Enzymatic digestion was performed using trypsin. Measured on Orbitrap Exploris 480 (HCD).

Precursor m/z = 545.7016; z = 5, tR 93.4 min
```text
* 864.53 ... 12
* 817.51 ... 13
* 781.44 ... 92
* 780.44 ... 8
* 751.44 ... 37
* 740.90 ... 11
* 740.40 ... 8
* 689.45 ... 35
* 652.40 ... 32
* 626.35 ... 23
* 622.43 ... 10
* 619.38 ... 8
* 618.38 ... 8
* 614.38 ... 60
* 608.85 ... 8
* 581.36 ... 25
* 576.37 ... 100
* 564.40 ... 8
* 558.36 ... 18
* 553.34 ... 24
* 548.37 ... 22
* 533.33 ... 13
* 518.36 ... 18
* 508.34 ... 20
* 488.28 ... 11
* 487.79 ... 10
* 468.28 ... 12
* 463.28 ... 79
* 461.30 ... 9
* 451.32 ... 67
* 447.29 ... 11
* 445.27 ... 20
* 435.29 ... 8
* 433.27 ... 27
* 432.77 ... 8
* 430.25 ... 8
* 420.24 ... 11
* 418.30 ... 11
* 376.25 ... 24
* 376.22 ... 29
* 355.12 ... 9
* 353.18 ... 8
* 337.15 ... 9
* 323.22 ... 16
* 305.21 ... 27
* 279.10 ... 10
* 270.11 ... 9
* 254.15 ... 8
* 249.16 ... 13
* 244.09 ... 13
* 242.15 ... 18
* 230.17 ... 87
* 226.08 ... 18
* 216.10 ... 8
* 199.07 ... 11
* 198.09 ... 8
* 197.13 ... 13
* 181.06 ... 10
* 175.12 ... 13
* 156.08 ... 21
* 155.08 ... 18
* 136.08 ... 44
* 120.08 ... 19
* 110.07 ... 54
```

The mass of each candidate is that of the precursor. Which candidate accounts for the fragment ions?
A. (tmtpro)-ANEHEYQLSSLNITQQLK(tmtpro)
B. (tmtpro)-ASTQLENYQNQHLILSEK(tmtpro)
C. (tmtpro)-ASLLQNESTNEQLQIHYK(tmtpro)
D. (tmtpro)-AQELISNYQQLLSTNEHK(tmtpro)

C, peptide (tmtpro)-ASLLQNESTNEQLQIHYK(tmtpro). Matched b and y fragment ions: 3 for A, 4 for B, 12 for C and 2 for D.

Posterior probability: 0.99
Fragment ions: 451.32 y1 | 614.38 y2 | 751.44 y3 | 376.22 y3^2 | 864.53 y4 | 432.77 y4^2 | 553.34 y6^2 | 376.25 b1 | 463.28 b2 | 576.37 b3 | 689.45 b4 | 817.51 b5 | 488.28 y5-17^2 | 608.85 y7-17^2 | 445.27 b2-18 | 558.36 b3-18 | 435.29 a2 | 548.37 a3 | 198.09 int. TN-18 | 216.10 int. TN | 226.08 int. NE-18 | 242.15 int. LQ | 244.09 int. NE | 110.07 immonium H | 136.08 immonium Y | 305.21 intact tag